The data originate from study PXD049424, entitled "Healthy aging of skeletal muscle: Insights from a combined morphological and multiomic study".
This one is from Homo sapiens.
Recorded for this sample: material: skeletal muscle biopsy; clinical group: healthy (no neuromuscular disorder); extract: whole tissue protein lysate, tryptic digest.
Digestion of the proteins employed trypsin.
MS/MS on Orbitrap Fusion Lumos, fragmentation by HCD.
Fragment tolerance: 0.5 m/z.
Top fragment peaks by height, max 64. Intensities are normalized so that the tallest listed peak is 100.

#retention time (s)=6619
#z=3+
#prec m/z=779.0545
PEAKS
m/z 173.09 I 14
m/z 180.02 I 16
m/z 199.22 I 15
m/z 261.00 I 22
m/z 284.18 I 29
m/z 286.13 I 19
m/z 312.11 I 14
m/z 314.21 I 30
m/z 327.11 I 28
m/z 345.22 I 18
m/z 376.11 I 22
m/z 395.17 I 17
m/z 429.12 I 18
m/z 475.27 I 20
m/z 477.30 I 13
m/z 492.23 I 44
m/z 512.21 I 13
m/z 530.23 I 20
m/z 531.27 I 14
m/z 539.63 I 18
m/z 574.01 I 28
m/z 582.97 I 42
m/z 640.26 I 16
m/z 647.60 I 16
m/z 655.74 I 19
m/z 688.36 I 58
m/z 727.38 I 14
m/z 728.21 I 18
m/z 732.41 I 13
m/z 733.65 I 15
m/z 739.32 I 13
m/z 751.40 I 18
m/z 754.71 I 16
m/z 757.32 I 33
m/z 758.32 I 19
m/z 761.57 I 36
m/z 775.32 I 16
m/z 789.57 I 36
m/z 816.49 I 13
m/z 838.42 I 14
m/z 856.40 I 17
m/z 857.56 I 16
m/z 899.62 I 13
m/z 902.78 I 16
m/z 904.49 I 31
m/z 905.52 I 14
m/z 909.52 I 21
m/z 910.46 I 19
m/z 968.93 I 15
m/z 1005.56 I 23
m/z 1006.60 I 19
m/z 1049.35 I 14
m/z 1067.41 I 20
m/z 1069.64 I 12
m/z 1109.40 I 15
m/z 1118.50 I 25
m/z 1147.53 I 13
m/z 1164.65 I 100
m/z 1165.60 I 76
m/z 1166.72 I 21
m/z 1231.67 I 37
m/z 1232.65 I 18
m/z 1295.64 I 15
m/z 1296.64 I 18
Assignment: [+27.9949]-WVDTQVVLAMPYDTPVPGYR
Reliability: 0.90
Competing matches: none found
PTMs: formylation on the N-terminus; Calculated mass: 2334.1355 Da; Precursor error: +2.7 ppm; Matched intensity: 48%; Backbone bonds with an ion: 13 of 19; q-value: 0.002; Measured neutral mass: 2334.142 Da
Fragment annotation:
y3: 395.17
y4: 492.23
y6: 688.36
y7: 789.57
y8: 904.49
y9: 1067.41
y10: 1164.65
y10++: 582.97
y11: 1295.64
b2: 314.21
b3: 429.12
b4: 530.23
b6: 757.32
b7: 856.40
y4-NH3: 475.27
y10-NH3: 1147.53
b4-H2O: 512.21
b5-H2O: 640.26
b6-H2O: 739.32
b7-H2O: 838.42
a2: 286.13
b6 isotope: 758.32
y8 isotope: 905.52
y10 isotope: 1165.60